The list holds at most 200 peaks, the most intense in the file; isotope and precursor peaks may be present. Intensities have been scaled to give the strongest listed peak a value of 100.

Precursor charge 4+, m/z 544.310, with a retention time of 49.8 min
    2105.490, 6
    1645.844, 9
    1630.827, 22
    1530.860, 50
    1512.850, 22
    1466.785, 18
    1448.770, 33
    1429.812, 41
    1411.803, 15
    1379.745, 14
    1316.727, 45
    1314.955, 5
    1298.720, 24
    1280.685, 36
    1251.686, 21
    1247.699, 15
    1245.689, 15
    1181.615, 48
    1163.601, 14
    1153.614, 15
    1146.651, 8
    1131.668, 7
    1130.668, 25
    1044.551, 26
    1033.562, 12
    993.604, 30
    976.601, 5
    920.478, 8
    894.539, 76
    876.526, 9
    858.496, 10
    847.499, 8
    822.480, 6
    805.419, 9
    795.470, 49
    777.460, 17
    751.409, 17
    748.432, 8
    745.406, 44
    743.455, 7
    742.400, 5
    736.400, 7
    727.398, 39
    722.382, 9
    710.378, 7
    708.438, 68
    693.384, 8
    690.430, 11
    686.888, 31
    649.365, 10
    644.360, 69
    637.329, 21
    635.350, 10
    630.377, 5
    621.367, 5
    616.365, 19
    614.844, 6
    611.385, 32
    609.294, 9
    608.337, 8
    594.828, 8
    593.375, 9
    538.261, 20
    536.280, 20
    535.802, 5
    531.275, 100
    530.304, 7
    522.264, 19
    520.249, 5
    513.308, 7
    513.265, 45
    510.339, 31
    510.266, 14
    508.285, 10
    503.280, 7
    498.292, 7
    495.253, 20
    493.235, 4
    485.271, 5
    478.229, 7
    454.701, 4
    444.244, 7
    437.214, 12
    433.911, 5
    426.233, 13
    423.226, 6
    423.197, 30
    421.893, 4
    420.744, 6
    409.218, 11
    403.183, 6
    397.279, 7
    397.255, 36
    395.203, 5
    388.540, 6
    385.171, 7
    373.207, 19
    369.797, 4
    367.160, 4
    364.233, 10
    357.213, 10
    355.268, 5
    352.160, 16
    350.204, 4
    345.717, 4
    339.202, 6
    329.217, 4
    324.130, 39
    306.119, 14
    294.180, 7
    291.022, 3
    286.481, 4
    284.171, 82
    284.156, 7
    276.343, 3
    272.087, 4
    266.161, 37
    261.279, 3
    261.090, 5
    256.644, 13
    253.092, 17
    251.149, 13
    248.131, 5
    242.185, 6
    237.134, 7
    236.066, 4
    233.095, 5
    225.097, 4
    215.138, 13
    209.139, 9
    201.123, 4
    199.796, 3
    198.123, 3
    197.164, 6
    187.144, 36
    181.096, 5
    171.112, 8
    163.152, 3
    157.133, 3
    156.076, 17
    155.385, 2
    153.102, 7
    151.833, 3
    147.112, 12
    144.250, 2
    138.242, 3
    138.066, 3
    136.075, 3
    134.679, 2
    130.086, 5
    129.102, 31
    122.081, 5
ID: KLDSSITIADHVVSPTLIHK
Confidence in the match: almost certain, 99%
Not ruled out: none in contention
PTMs: none | Calculated mass: 2173.2107 Da | Protein match: Pyrimidine-nucleoside phosphorylase (pdp, Q99SC3) | Position in protein: 410-429 | Neutral mass: 2173.211 Da
What each peak is:
147.11	y1 +K
284.17	y2 +H
397.26	y3 +I
510.34	y4 +L
611.39	y5 +T
708.44	y6 +P
795.47	y7 +S
894.54	y8 +V
993.60	y9 +V
1130.67	y10 +H
1245.69	y11 +D
1316.73	y12 +A
1429.81	y13 +I
1530.86	y14 +T
822.48	y15²⁺ +I
242.19	b2 +KL
357.21	b3 +D
444.24	b4 +S
531.28	b5 +S
644.36	b6 +I
745.41	b7 +T
373.21	b7²⁺
858.50	b8 +I
1044.55	b10 +AD
1181.62	b11 +H
1280.69	b12 +V
1379.75	b13 +V
1466.79	b14 +S
129.10	y1-H2O
130.09	y1-NH3
266.16	y2-H2O
593.38	y5-H2O
690.43	y6-H2O
345.72	y6-H2O²⁺
777.46	y7-H2O
876.53	y8-H2O
1298.72	y12-H2O
1411.80	y13-H2O
1512.85	y14-H2O
339.20	b3-H2O
426.23	b4-H2O
513.27	b5-H2O
727.40	b7-H2O
420.74	b8-H2O²⁺
1163.60	b11-H2O
1448.77	b14-H2O
329.22	a3
503.28	a5
616.37	a6
1153.61	a11
187.14	IT-CO internal
201.12	SI internal
209.14	HV-CO internal
215.14	IT internal
225.10	DH-CO internal
237.13	HV internal
251.15	IH internal
253.09	DH internal
324.13	ADH internal
352.16	DHV internal
364.23	LIH internal
403.18	LDSS internal
423.20	ADHV internal
437.21	IADH internal
1131.67	y10+i

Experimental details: Sampled organism(s): Staphylococcus aureus. Recorded for this sample: extract: insoluble protein fraction, trypsin digest. Digested with trypsin. MS/MS acquired on Q Exactive.